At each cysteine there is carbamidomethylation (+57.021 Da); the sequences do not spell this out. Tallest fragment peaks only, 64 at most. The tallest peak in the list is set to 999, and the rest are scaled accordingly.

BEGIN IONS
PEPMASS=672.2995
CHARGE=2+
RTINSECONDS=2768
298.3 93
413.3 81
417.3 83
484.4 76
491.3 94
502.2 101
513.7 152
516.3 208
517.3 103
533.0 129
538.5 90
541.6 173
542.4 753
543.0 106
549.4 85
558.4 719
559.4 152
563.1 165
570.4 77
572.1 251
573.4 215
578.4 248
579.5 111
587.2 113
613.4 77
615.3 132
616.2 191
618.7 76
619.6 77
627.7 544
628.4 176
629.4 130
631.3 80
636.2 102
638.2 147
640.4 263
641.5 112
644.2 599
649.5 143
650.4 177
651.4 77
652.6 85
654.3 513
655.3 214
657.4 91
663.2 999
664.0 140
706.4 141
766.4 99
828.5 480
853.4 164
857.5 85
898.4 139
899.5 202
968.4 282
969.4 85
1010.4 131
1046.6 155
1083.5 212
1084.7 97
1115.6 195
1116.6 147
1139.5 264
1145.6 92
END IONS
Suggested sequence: DLFDM[Oxidation]KPFEDA (confidence 99%)
Error: +6.9 ppm
Matched intensity: 33%
Bonds covered: 8 of 10
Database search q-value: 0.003
Observed mass: 1342.584 Da
Cleavage: one end was not made by the enzyme
Identified fragments: 491.3: b(4) | 558.4: y(9)++ | 570.4: b(9)++ | 627.7: b(10)++ | 638.2: b(5) | 663.2: parent-H2O++ | 706.4: y(6) | 766.4: b(6) | 853.4: y(7) | 968.4: y(8) | 969.4: y(8) M+1 | 1010.4: b(8) | 1115.6: y(9) | 1116.6: y(9) M+1 | 1139.5: b(9)

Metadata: Recorded for this sample: run type: standard; material: synthetic tryptic peptide pool. Which instrument and fragmentation? Orbitrap Fusion ETD and CID. Low-resolution MS/MS; allow 0.5 m/z on fragment masses. Material: synthetic peptides.